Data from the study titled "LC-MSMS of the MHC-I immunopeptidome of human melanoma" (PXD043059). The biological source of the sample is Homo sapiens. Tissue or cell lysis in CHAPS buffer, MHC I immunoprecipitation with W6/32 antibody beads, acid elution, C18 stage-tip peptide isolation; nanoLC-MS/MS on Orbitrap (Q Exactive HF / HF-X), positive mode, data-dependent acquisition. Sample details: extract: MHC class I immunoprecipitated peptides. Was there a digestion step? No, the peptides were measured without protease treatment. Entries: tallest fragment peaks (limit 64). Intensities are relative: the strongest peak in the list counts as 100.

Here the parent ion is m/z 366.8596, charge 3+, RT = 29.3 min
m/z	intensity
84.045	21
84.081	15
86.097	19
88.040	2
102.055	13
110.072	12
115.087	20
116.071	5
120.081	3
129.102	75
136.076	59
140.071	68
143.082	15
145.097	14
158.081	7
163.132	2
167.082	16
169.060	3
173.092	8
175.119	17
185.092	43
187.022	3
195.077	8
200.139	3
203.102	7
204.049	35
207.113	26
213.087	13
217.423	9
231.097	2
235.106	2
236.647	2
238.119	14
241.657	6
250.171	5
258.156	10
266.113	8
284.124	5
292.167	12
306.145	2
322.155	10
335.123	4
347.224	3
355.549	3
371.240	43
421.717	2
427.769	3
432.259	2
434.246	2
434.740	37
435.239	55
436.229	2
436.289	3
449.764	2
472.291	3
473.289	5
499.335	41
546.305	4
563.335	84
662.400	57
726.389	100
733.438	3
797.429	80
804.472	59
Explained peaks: 175.12: y1+ | 322.16: y2+ | 435.24: y3+ | 563.34: y4+ | 726.39: y5+ | 797.43: y6+ | 434.74: y7++ | 231.10: b2+ | 258.16: y2-CH4SO+ | 371.24: y3-CH4SO+ | 499.34: y4-CH4SO+ | 546.31: y4-NH3+ | 662.40: y5-CH4SO+ | 733.44: y6-CH4SO+ | 804.47: y7-CH4SO+ | 213.09: b2-H2O+ | 284.12: b3-H2O+ | 102.06: a1+ | 203.10: a2+ | 115.09: int(AA-CO) | 143.08: int(AA) | 145.10: int(TA-CO) | 173.09: int(TA) | 207.11: int(AY-CO) | 235.11: int(AY) | 292.17: int(YK) | 306.15: int(AAY) | 84.05: imm(E-H2O) | 84.08: imm(K-NH3) | 86.10: imm(L/I) | 136.08: imm(Y)
Suggested sequence: ETAAYKIM[Oxidation]R
ID confidence: near certain
Other possibilities: -
Calculated mass: 1097.5539 Da
Precursor mass error: +2.8 ppm
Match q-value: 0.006
Species: Homo sapiens
Measured neutral mass: 1097.557 Da
Order not fixed by the main ion series: E1-T2